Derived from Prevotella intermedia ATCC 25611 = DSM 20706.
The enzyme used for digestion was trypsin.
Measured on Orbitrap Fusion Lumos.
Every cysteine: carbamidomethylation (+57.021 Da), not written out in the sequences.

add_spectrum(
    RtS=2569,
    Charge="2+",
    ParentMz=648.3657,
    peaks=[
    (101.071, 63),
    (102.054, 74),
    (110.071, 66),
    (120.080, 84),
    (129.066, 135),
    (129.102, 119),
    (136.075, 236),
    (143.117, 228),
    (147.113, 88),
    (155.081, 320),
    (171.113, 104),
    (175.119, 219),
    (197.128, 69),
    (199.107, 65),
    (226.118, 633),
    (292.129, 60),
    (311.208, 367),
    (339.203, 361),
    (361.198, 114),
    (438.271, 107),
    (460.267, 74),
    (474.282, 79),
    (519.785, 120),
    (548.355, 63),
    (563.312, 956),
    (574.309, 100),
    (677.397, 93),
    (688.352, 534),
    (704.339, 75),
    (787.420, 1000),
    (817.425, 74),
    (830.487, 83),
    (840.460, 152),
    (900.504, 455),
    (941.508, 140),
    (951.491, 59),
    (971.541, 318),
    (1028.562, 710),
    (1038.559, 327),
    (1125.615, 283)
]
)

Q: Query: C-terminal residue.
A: Arginine, written R.

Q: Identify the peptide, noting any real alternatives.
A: GIPGAIVNNVWR (confidence 99%)

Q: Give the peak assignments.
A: 143.117 = a2, 155.081 = internal-PG, 171.113 = b2, 175.119 = y1, 226.118 = internal-PGA, 339.203 = internal-IPGA, 361.198 = y2, 438.271 = internal-PGAIV, 460.267 = y3, 563.312 = y10(2+), 574.309 = y4, 688.352 = y5, 787.420 = y6, 900.504 = y7, 971.541 = y8, 1028.562 = y9, 1125.615 = y10
Probable co-eluting peptide: GAEPTYEFILR (2+, m/z 648.33): 129.066 = b2, 548.355 = y4, 677.397 = y5, 840.460 = y6, 941.508 = y7, 1038.559 = y8